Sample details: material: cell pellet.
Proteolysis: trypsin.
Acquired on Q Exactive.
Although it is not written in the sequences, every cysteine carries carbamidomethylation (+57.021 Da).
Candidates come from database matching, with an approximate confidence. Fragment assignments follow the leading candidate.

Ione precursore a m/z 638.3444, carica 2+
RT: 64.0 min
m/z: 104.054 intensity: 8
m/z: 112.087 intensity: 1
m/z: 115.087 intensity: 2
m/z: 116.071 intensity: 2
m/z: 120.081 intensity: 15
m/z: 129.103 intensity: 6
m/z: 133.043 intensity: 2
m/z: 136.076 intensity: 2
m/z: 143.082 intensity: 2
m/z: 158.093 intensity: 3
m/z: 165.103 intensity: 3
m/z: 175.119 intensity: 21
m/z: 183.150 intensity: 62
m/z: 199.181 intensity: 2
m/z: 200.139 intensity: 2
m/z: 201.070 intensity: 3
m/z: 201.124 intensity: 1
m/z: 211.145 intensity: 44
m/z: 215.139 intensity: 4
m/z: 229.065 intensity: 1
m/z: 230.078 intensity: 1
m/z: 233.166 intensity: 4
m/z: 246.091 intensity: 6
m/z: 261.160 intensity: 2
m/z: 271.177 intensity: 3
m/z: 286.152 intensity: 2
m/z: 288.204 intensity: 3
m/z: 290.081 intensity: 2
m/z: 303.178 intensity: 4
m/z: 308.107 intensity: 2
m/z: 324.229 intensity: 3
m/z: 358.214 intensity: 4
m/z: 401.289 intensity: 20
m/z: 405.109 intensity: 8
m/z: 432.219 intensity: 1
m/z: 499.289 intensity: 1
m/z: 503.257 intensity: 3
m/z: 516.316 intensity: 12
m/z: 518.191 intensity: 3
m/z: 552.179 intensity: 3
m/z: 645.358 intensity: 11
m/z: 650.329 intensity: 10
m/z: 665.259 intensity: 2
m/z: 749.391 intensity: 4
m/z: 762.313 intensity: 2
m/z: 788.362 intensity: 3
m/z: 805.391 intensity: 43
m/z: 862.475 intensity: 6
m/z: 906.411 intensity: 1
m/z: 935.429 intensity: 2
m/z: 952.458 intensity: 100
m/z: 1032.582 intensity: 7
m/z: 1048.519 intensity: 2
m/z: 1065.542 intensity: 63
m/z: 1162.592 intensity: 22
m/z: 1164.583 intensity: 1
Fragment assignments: 112.087 Imm-R-NH3; 120.081 Imm-F; 133.043 Imm-C(cam); 158.093 y1-NH3; 175.119 y1; 183.150 a2; 211.145 b2; 233.166 LF-CO internal; 261.160 LF internal; 271.177 y2-NH3; 288.204 y2; 290.081 CE internal; 308.107 FC internal; 324.229 b3; 358.214 PLF internal; 401.289 y3; 405.109 CED internal; 499.289 y4-NH3; 516.316 y4; 518.191 CEDL internal; 552.179 FCED internal; 645.358 y5; 762.313 PLFCED internal; 788.362 y6-NH3; 805.391 y6; 935.429 y7-NH3; 952.458 y7; 1048.519 y8-NH3; 1065.542 y8; 1162.592 y9
Peptide: LPLFCEDLIR (confident, 99%)
Formula: C58H94N14O16S | Intensity explained: 84% | Backbone bonds with an ion: 9 of 9 | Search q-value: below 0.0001 | Residues whose order the peaks leave open: none
Probable second peptide in the scan: MNINDYKGILVFAEQR (3+), giving 246.091 b2; 303.178 y2; 432.219 y3; 503.257 y4; 650.329 y5; 749.391 y6; 862.475 y7; 1032.582 y9